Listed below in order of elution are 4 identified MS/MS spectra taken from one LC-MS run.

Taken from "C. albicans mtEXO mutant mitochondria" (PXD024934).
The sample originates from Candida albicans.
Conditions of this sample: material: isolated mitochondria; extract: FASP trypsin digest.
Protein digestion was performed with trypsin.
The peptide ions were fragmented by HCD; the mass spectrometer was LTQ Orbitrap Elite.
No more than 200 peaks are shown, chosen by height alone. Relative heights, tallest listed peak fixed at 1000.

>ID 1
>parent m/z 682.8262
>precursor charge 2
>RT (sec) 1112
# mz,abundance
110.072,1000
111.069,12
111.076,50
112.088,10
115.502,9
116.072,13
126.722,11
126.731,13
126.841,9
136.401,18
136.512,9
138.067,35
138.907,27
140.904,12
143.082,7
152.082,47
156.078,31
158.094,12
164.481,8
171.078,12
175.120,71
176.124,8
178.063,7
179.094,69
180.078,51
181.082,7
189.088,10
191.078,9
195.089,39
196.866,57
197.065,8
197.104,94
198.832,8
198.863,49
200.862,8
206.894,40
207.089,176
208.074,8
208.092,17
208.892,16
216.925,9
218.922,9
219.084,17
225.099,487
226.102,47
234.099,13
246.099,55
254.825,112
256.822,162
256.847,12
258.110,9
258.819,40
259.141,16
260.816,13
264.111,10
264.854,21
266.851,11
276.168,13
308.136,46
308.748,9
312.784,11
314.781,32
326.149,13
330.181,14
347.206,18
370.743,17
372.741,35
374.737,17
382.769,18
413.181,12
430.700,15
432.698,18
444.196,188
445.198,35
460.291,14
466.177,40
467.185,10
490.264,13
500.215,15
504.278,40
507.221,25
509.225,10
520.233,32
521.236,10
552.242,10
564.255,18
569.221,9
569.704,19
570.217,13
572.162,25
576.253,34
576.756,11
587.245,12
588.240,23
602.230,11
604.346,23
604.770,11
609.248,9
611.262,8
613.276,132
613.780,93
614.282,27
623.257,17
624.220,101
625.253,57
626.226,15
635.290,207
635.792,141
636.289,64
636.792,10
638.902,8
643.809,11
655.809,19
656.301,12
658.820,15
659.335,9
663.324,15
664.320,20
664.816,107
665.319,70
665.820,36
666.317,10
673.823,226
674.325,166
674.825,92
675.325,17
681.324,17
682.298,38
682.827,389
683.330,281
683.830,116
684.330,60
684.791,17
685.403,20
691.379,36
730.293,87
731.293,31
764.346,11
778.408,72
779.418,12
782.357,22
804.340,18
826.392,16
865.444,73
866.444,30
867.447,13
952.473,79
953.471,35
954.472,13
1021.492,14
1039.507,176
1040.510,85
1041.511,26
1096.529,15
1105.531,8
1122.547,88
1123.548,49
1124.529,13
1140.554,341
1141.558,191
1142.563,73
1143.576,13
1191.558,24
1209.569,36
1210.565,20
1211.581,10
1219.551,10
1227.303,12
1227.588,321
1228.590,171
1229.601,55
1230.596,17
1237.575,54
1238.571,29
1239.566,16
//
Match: HSTSSSSSGSLATR
Certainty: very high, 99%
Other candidates: none close
Modified residues: none; Formula: C52H89N19O24; Theoretical neutral mass: 1363.6328 Da; Matched intensity: 61%; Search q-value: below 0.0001; Source protein: GDP-mannose transporter (VRG4, Q5A477); Organism: Candida albicans
Marked peaks:
mz,ion
175.120,y1
276.168,y2
347.206,y3
460.291,y4
604.346,y6
691.379,y7
778.408,y8
865.444,y9
952.473,y10
1039.507,y11
1140.554,y12
1227.588,y13
225.099,b2
326.149,b3
413.181,b4
500.215,b5
587.245,b6
158.094,y1-NH3
259.141,y2-NH3
330.181,y3-NH3
1021.492,y11-H2O
1122.547,y12-H2O
1209.569,y13-H2O
207.089,b2-H2O
308.136,b3-H2O
197.104,a2
673.823,precursor-H2O++
682.827,precursor++
171.078,int. ST-H2O
189.088,int. ST
110.072,Imm-H
112.088,Imm-R-NH3
111.076,Imm-H isotope
176.124,y1 isotope
208.092,b2-H2O isotope
226.102,b2 isotope
674.325,precursor-H2O++ isotope
674.825,precursor-H2O++ 2nd isotope
675.325,precursor-H2O++ 3rd isotope
683.330,precursor++ isotope
683.830,precursor++ 2nd isotope
684.330,precursor++ 3rd isotope
779.418,y8 isotope
866.444,y9 isotope
867.447,y9 2nd isotope
953.471,y10 isotope
954.472,y10 2nd isotope
1040.510,y11 isotope
1041.511,y11 2nd isotope
1123.548,y12-H2O isotope
1141.558,y12 isotope
1142.563,y12 2nd isotope
1210.565,y13-H2O isotope
1228.590,y13 isotope
1229.601,y13 2nd isotope
1230.596,y13 3rd isotope

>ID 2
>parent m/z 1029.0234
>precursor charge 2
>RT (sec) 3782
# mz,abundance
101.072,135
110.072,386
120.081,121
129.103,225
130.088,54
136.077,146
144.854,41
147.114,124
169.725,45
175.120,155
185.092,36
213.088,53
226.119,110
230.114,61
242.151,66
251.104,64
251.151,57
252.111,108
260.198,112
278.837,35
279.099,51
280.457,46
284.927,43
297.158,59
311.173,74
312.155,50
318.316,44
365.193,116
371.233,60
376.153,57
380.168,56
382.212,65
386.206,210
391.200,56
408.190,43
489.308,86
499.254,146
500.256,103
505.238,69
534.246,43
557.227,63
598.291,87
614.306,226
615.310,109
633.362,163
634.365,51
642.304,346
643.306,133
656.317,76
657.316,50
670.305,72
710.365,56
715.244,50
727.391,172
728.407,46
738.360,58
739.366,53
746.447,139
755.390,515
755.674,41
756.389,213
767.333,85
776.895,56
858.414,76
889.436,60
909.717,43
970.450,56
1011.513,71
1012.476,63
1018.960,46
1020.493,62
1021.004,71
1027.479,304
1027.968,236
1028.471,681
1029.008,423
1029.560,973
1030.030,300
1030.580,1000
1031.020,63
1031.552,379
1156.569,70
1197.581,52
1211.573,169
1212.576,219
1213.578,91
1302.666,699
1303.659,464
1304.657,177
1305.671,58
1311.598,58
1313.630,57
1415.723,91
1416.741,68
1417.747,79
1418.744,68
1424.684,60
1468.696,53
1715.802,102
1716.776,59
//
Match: VYQNHLPTNEDIGSTQIK
Certainty: very high, 99%
Other candidates: none close
Modified residues: none; Formula: C89H141N25O31; Theoretical neutral mass: 2056.0225 Da; Matched intensity: 41%; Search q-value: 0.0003; Source protein: Calcium-transporting ATPase (PMC1, Q5AJ65); Organism: Candida albicans
Marked peaks:
mz,ion
147.114,y1
260.198,y2
489.308,y4
633.362,y6
746.447,y7
1302.666,y12
391.200,b3
505.238,b4
642.304,b5
755.390,b6
1311.598,b11
1424.684,b12
129.103,y1-H2O
130.088,y1-NH3
371.233,y3-NH3
889.436,y16-NH3++
738.360,b6-NH3
614.306,a5
727.391,a6
230.114,int. TQ
242.151,int. QI
251.151,int. HL
252.111,int. NH
365.193,int. NHL
380.168,int. QNH
557.227,int. PTNED
670.305,int. PTNEDI
101.072,Imm-Q
110.072,Imm-H
136.077,Imm-Y
615.310,a5 isotope
634.365,y6 isotope
643.306,b5 isotope
739.366,b6-NH3 isotope
756.389,b6 isotope
1303.659,y12 isotope
1304.657,y12 2nd isotope
1305.671,y12 3rd isotope

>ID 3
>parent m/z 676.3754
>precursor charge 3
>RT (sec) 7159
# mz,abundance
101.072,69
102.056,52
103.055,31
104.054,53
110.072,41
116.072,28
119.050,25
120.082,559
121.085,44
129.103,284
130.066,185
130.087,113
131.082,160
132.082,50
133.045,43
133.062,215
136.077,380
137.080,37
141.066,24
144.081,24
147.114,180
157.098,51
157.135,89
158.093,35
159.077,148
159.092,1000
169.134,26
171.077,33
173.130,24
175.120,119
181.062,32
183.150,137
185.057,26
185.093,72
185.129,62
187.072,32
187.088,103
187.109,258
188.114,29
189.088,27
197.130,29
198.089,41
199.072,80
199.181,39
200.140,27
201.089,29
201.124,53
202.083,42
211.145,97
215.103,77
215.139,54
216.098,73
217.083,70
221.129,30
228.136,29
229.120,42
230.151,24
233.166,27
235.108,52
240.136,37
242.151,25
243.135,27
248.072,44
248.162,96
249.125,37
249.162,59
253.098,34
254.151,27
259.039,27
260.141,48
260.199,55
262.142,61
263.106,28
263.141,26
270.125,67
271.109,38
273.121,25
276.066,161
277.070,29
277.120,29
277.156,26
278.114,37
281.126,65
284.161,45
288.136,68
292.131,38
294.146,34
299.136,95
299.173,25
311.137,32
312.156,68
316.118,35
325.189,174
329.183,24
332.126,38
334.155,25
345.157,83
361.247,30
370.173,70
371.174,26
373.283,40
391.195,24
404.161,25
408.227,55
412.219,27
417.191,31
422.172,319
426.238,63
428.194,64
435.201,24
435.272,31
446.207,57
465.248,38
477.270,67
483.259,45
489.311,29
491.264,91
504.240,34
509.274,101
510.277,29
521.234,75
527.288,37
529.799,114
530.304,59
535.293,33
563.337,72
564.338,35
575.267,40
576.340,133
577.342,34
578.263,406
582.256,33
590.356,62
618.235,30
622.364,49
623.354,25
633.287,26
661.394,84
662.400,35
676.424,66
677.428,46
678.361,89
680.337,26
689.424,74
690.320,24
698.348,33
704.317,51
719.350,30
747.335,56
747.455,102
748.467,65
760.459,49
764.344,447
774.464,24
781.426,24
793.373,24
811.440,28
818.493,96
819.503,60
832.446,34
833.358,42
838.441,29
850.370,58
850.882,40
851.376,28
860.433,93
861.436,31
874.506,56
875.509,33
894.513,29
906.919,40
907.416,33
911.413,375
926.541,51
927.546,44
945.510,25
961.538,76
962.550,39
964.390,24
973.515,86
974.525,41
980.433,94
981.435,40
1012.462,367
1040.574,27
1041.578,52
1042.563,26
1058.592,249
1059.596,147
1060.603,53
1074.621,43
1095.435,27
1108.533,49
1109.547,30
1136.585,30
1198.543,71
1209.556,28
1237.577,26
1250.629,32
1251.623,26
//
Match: ESIPINTTLPSNALSQITK
Certainty: high, 90%
Other candidates: none close
Modified residues: none; Formula: C88H151N23O31; Theoretical neutral mass: 2026.0946 Da; Matched intensity: 16%; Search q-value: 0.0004; Source protein: Acetolactate synthase (ILV2, A0A1D8PJF9); Organism: Candida albicans
Marked peaks:
mz,ion
147.114,y1
248.162,y2
361.247,y3
489.311,y4
576.340,y5
689.424,y6
760.459,y7
874.506,y8
961.538,y9
1058.592,y10
529.799,y10++
217.083,b2
129.103,y1-H2O
130.087,y1-NH3
230.151,y2-H2O
116.072,y2-NH3++
1040.574,y10-H2O
199.072,b2-H2O
312.156,b3-H2O
838.441,b8-H2O
1136.585,b11-NH3
1250.629,b12-NH3
102.056,a1
189.088,a2
101.072,Imm-Q
530.304,y10++ isotope
577.342,y5 isotope
875.509,y8 isotope
1059.596,y10 isotope
1060.603,y10 2nd isotope
1251.623,b12-NH3 isotope

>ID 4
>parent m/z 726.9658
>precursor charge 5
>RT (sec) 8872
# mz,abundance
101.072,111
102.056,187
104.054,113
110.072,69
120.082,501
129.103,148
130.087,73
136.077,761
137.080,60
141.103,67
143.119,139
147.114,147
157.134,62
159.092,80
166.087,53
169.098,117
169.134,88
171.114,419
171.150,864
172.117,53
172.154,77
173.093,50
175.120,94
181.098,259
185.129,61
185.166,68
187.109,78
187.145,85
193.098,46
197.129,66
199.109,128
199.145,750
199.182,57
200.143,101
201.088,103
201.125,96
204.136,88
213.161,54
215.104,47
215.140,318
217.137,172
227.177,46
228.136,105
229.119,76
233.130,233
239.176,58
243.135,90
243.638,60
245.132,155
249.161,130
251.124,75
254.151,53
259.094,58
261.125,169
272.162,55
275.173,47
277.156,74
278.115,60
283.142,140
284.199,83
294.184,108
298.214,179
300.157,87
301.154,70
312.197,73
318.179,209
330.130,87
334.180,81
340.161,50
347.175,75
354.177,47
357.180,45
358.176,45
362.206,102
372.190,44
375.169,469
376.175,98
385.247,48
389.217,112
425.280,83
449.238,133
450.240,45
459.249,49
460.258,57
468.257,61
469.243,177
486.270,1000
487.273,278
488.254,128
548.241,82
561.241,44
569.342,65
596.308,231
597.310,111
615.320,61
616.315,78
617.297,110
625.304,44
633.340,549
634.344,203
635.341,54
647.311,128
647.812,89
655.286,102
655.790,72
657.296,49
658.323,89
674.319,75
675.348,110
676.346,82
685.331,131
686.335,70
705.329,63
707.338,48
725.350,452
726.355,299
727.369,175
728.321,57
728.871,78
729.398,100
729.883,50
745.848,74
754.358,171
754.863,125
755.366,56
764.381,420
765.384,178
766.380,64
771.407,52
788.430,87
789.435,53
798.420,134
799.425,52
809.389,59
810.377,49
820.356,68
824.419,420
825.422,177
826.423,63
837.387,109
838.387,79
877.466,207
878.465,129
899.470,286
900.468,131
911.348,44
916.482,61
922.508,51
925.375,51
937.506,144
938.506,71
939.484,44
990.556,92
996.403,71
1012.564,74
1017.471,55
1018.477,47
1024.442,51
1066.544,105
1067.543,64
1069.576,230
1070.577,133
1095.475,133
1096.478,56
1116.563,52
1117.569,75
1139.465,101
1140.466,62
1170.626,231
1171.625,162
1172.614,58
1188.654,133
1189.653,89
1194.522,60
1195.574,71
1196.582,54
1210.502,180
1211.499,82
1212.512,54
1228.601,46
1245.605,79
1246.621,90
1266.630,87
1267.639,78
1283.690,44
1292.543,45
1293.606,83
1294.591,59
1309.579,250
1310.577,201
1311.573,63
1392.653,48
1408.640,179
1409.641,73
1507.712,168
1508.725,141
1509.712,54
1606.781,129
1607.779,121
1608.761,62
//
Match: VVVADIDHTNNDVDVPYNIEGYPTLLMFPANGK
Certainty: high, 90%
Other candidates: none close
Modified residues: none; Formula: C163H248N40O52S; Theoretical neutral mass: 3629.7712 Da; Matched intensity: 55%; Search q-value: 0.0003; Source protein: protein disulfide-isomerase (PDI1, A0A1D8PR99); Organism: Candida albicans
Marked peaks:
mz,ion
147.114,y1
204.136,y2
318.179,y3
389.217,y4
486.270,y5
633.340,y6
764.381,y7
877.466,y8
990.556,y9
1188.654,y11
199.145,b2
298.214,b3
1293.606,b12
647.311,b12++
1507.712,b14
754.358,b14++
1606.781,b15
129.103,y1-H2O
130.087,y1-NH3
187.109,y2-NH3
301.154,y3-NH3
372.190,y4-NH3
469.243,y5-NH3
616.315,y6-NH3
745.848,b14-NH3++
171.150,a2
141.103,int. PA-CO
143.119,int. VA-CO
169.098,int. PA
169.134,int. VP-CO
171.114,int. VA
181.098,int. PT-H2O
187.145,int. TL-CO
197.129,int. VP
199.109,int. PT
199.182,int. LL-CO
200.143,int. NI-CO
201.125,int. DI-CO
215.104,int. DV
215.140,int. TL
217.137,int. LM-CO
227.177,int. LL
228.136,int. NI
229.119,int. DI
233.130,int. PY-CO
243.135,int. IE
245.132,int. LM
261.125,int. PY
278.115,int. YN
283.142,int. PAN
300.157,int. ADI
330.130,int. DVD
340.161,int. PANG
357.180,int. NIE
375.169,int. PYN
425.280,int. PTLL
488.254,int. PYNI
617.297,int. PYNIE
674.319,int. PYNIEG
102.056,Imm-E
104.054,Imm-M
110.072,Imm-H
120.082,Imm-F
136.077,Imm-Y
137.080,Imm-Y isotope
172.117,int. VA isotope
172.154,a2 isotope
376.175,int. PYN isotope
487.273,y5 isotope
634.344,y6 isotope
647.812,b12++ isotope
754.863,b14++ isotope
755.366,b14++ 2nd isotope
765.384,y7 isotope
878.465,y8 isotope
1189.653,y11 isotope
1508.725,b14 isotope
1607.779,b15 isotope